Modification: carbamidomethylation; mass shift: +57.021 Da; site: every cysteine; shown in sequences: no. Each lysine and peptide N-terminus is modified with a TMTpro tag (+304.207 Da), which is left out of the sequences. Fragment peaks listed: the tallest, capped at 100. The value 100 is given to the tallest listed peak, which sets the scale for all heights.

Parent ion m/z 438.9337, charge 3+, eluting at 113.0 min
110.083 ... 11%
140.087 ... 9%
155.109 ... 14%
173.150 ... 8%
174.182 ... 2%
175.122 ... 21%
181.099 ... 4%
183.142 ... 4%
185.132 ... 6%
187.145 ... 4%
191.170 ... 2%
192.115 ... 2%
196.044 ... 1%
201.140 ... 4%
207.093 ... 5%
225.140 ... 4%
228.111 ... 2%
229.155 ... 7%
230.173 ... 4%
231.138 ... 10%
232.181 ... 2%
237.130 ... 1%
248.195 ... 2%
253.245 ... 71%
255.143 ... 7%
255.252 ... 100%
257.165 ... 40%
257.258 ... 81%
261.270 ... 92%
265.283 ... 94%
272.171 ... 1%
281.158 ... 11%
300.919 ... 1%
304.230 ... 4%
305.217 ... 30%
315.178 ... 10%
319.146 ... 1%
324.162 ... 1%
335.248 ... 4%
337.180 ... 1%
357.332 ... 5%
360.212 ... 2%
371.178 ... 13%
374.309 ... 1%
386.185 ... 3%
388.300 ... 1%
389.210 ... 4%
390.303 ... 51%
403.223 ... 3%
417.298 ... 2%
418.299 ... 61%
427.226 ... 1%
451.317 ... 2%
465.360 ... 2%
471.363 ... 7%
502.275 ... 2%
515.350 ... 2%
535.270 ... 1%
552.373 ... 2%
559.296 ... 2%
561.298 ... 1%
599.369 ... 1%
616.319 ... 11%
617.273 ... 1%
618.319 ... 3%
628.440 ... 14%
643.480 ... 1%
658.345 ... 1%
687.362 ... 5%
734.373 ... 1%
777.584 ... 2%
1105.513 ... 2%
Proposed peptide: LPLAGGVMPR
Assignment confidence: firm, 99%
Runners-up: none close
PTMs: only the fixed ones
Molecular formula: C53[13C]7H104N14[15N]2O14S
Calculated monoisotopic mass: 1313.7814 Da
Precursor mass error: -1.6 ppm
Share of listed intensity explained: 20%
Cleavages seen: 8 of 9
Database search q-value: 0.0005
Taxon: Cricetulus griseus
Fragment ions: 418.299 b1, 390.303 a1, 175.122 y1, 628.440 b3, 616.319 y6, 255.143 y2-NH3, 687.362 y7, 386.185 y3-NH3, 515.350 b2, 502.275 y4, 559.296 y5, 272.171 y2

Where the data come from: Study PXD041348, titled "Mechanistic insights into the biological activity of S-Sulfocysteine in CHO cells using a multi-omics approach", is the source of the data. Origin (species): Cricetulus griseus. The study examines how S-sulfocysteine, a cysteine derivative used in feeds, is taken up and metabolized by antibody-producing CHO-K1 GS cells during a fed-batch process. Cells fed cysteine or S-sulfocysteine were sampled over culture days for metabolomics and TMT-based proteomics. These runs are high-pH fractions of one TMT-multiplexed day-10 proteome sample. The sample: run type: fraction series; strain: CHO-K1 GS; material: cells; extract: tryptic peptides, high pH reversed-phase fraction; fraction: fraction 4. The proteins had been digested by trypsin. The instrument in this experiment was timsTOF Pro.